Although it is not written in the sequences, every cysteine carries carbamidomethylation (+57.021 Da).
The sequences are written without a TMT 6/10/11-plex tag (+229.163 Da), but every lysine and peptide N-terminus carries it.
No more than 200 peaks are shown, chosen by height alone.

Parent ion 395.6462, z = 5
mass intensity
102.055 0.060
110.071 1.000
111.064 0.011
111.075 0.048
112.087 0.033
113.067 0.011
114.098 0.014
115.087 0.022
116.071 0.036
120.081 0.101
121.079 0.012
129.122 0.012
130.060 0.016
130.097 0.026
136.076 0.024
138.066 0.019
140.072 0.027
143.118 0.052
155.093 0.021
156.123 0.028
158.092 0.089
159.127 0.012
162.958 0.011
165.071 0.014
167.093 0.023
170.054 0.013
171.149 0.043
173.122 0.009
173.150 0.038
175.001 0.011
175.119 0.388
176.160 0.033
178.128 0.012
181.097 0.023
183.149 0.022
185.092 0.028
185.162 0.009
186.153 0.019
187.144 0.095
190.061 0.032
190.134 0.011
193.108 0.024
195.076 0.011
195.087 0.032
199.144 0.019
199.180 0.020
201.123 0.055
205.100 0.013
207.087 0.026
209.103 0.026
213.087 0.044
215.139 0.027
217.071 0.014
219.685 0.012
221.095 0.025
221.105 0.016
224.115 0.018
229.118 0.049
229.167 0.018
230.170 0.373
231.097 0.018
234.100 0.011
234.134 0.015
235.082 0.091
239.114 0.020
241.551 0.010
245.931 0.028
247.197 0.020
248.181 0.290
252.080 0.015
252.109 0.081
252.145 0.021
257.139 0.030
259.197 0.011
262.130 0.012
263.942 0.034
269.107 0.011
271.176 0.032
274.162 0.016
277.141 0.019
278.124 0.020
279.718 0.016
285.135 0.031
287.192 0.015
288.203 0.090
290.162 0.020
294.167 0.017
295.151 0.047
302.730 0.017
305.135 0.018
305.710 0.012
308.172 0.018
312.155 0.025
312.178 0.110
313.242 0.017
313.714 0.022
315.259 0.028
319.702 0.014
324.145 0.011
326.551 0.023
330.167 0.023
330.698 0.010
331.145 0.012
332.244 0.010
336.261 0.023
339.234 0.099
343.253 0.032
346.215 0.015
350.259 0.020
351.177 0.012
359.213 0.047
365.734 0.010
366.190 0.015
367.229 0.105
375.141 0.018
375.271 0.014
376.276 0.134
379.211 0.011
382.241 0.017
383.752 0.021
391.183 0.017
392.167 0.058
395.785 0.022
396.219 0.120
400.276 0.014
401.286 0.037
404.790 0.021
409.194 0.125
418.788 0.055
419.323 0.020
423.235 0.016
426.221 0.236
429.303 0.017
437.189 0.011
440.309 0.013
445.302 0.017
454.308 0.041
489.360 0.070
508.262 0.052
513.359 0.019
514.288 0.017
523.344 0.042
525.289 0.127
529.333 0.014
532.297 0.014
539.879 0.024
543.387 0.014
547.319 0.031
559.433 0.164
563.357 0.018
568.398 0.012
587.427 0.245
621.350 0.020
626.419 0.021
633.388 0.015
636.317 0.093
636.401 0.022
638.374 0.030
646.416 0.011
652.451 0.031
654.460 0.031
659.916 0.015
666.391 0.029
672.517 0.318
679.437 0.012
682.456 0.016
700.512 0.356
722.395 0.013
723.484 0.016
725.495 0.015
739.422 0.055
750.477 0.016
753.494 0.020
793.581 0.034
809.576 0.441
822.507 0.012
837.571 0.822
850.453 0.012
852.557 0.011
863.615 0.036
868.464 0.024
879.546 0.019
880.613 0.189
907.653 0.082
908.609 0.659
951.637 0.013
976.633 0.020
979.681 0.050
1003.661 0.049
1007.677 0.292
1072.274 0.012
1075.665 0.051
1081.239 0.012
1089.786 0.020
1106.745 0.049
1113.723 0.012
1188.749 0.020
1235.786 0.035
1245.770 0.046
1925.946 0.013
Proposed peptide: KLHAVVETLVNHR, probability 99%
Theoretical neutral mass: 1973.1940 Da | Intensity explained: 63% | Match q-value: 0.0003 | Protein: Sorting nexin-1 (SNX1, Q13596) | Precursor neutral mass: 1973.195 Da | Order not fixed by the main ion series: none
Peaks accounted for:
102.055: imm(E)
110.071: imm(H)
111.075: imm(H) M+1
112.087: imm(R-17)
158.092: y1-17
171.149: int(VV-28)
175.119: y1
187.144: int(TL-28)
199.144: int(VV)
201.123: int(VE-28)
205.100: y3-17^2
209.103: int(HA)
213.087: int(ET-18)
215.139: int(TL)
224.115: int(NH-28)
229.118: int(VE)
230.170: tag ion
231.097: int(ET)
252.109: int(NH)
290.162: y7^3
294.167: y2-18
295.151: y2-17
308.172: int(HAV)
312.155: int(VET-18)
312.178: y2
330.167: int(VET)
351.177: int(VNH)
409.194: y3-17
426.221: y3
508.262: y4-17
525.289: y4
559.433: a1
587.427: b1
621.350: y5-17
638.374: y5
659.916: b8-18^2
672.517: a2
700.512: b2
722.395: y6-17
739.422: y6
809.576: a3
837.571: b3
850.453: y7-18
868.464: y7
880.613: a4
908.609: b4
979.681: a5
1007.677: b5
1106.745: b6
1235.786: b7

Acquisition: Taxonomy: Homo sapiens. Digestion: trypsin. Instrument = Q Exactive.